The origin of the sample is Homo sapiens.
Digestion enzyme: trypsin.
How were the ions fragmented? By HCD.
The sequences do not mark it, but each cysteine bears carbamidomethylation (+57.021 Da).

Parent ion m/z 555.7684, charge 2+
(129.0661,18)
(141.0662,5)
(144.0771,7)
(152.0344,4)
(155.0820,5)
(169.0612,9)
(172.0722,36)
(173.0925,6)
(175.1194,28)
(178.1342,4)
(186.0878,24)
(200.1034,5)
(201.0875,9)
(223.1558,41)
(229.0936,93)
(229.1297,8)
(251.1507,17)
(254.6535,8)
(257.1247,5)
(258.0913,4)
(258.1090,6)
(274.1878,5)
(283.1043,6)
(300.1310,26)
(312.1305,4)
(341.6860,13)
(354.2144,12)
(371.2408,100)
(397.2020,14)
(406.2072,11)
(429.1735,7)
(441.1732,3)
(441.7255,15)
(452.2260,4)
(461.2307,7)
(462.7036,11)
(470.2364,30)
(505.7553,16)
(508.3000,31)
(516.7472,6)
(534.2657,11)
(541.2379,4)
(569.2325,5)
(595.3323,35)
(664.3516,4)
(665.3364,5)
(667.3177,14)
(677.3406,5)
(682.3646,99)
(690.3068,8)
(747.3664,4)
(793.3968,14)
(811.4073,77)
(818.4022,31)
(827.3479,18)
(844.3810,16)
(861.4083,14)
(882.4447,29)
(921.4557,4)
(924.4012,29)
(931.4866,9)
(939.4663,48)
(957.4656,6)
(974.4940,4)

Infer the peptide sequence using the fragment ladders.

The precursor at m/z 555.7684, charge 2+, has a neutral mass of 1109.522 Da.

The y ladder begins at 19.018 (water plus a proton) and is read from the C-terminus:
y1 175.1194: +156.1016 = R
y2 274.1878: +99.0684 = V
y3 371.2408: +97.0530 = P
y4 508.3000: +137.0592 = H
y5 595.3323: +87.0323 = S
y6 682.3646: +87.0323 = S
y7 811.4073: +129.0427 = E
y8 882.4447: +71.0374 = A
y9 939.4663: +57.0216 = G
Taking the last y ion from MH+ leaves 171.06 = maybe G + N; order not shown

b ladder, starting at 1.007 for a proton, read from the N-terminus:
b2 172.0722: +171.0649 = maybe G + N; order not shown
b3 229.0936: +57.0214 = G
b4 300.1310: +71.0374 = A
b5 429.1735: +129.0425 = E

Reading, N- to C-terminus: [gap 171.0649]GAESSHPVR (unresolved stretches are given as masses).

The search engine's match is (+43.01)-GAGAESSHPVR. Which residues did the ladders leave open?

(+43.01)-GA weighs 171.064, for the gap of 171.0649.
The whole peptide comes to 1109.521 Da, against 1109.522 measured.

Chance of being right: 99%
Identified fragments: 175.1194 (y1), 274.1878 (y2), 371.2408 (y3), 508.3000 (y4), 595.3323 (y5), 682.3646 (y6), 341.6860 (y6++), 811.4073 (y7), 406.2072 (y7++), 882.4447 (y8), 441.7255 (y8++), 939.4663 (y9), 470.2364 (y9++), 505.7553 (y10++), 172.0722 (b2), 229.0936 (b3), 300.1310 (b4), 429.1735 (b5), 354.2144 (y3-NH3), 664.3516 (y6-H2O), 665.3364 (y6-NH3), 793.3968 (y7-H2O), 397.2020 (y7-H2O++), 921.4557 (y9-H2O), 461.2307 (y9-H2O++), 144.0771 (a2), 129.0661 (internal AG), 173.0925 (internal AE-CO), 200.1034 (internal AGA), 201.0875 (internal AE), 258.1090 (internal GAE), 312.1305 (internal SSH), 441.1732 (internal ESSH)